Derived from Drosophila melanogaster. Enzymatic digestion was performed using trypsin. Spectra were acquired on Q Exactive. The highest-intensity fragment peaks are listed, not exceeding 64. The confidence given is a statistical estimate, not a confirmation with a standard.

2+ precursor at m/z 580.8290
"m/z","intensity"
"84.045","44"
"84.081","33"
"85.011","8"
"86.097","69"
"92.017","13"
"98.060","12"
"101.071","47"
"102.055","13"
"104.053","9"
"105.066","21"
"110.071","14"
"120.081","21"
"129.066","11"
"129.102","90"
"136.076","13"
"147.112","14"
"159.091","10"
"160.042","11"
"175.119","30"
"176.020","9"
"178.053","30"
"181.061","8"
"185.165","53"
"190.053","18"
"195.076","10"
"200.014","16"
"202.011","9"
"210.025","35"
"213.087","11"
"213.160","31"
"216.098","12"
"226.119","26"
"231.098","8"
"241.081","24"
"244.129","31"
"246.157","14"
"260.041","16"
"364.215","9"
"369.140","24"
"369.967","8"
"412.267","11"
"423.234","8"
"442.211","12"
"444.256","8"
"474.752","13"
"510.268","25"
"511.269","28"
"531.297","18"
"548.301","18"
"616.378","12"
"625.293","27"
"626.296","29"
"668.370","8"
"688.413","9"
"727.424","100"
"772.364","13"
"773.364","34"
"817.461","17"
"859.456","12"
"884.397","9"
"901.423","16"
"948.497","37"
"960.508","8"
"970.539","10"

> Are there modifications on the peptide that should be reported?
None.

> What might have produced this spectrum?
* VLMEYIHKK (prob. 99%)

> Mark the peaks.
- immonium E-H2O, 84.045
- immonium K-NH3, 84.081
- immonium L/I, 86.097
- immonium E, 102.055
- immonium M, 104.053
- immonium H, 110.071
- y1-H2O, 129.102
- immonium Y, 136.076
- y1, 147.112
- a2, 185.165
- b2, 213.160
- y3, 412.267
- y7 2+, 474.752
- y8 2+, 531.297
- y5, 688.413
- y6, 817.461
- y7, 948.497

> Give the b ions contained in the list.
b2.

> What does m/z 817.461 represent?
The peak at m/z 817.461 is assigned to y6, which represents the last 6 residues (EYIHKK), charge 1+.